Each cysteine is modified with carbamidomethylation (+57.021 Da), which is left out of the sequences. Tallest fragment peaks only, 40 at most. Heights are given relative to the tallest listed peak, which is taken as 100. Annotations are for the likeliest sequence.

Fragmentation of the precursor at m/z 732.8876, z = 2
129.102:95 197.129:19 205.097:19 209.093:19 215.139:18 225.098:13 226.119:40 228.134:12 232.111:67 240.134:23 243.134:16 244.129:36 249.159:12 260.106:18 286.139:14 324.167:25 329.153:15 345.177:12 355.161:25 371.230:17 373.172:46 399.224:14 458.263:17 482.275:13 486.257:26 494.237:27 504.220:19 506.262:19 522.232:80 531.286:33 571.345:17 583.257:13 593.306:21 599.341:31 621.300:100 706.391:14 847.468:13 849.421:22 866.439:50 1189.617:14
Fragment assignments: 482.275 (y(4)), 866.439 (y(8)), 244.129 (b(2)), 373.172 (b(3)), 486.257 (b(4)), 599.341 (b(5)), 228.134 (y(2)-H2O), 226.119 (b(2)-H2O), 355.161 (b(3)-H2O), 345.177 (a(3)), 458.263 (a(4)), 571.345 (a(5)), 324.167 (internal SHV), 371.230 (internal KEL), 522.232 (internal PAESH), 621.300 (internal PAESHV)
Rank 1: DKELLPAESHVIN (0.90)
Chemical formula: C64H105N17O22
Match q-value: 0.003
From protein: Gastrulation defective protein 1 (gad-1, O16519)
Organism: Caenorhabditis elegans
Peptide ends: one end was not made by the enzyme

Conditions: Biological source: Caenorhabditis elegans. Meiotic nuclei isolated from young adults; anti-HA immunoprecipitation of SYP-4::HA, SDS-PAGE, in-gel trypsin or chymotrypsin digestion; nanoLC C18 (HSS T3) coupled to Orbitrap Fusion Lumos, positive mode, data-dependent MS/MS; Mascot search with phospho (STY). Experimental condition: strain: syp-4::ha(ie29); gfp::cosa-1(meIs8); genotype: HA-tagged SYP-4, GFP-tagged COSA-1; material: meiotic nuclei from germline; time: young adult (48 hours after L1); medium: peptone-enriched nematode growth medium with E. coli OP50; treatment: bait: anti-HA antibody (SYP-4::HA); extract: anti-HA immunoprecipitation, in-gel digestion. Peptides were generated by digestion with chymotrypsin.